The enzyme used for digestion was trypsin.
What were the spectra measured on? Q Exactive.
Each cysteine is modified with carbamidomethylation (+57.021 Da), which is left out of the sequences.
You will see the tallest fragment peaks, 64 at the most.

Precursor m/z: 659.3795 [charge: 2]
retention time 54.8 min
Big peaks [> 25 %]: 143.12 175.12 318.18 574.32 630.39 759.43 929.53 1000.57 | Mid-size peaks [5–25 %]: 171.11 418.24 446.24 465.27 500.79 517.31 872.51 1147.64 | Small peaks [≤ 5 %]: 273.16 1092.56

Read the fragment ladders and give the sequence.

The neutral mass of the precursor (m/z 659.3795, 2+) is 1316.744 Da.

The y series goes from the C-terminus, and its starting value is water plus a proton (19.018):
y1 175.12: +156.10 = R
y3 418.24: +243.12 = a gap that could be D + K, or G + W, or R + S
y4 517.31: +99.07 = V
y5 630.39: +113.08 = L/I
y6 759.43: +129.04 = E
y7 872.51: +113.08 = L/I
y8 929.53: +57.02 = G
y9 1000.57: +71.04 = A
y10 1147.64: +147.07 = F
Whole peptide (MH+) minus the last y ion: 170.11 = a gap that could be A + V, or G + L/I

The b series is read from the N-terminus and starts from a proton (1.007):
b2 171.11: +170.10 = a gap that could be A + V, or G + L/I
b3 318.18: +147.07 = F
b 446.24: +128.06 = a gap that could be Q, or A + G

So far the sequence reads [gap 170.10]FAGLELV[gap 243.12]R, with masses in place of the unread parts. I and L are not distinguished.

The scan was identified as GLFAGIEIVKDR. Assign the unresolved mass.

GL accounts for the 170.10 gap (calc. 170.106).
KD accounts for the 243.12 gap (calc. 243.122).
Peptide mass: 1316.745 Da (calculated).

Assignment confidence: 0.99
Fragment matches:
mz,ion
143.12,a2
171.11,b2
175.12,y1
318.18,b3
418.24,y3
446.24,b5
465.27,y8^2
500.79,y9^2
517.31,y4
574.32,y10^2
630.39,y5
759.43,y6
872.51,y7
929.53,y8
1000.57,y9
1147.64,y10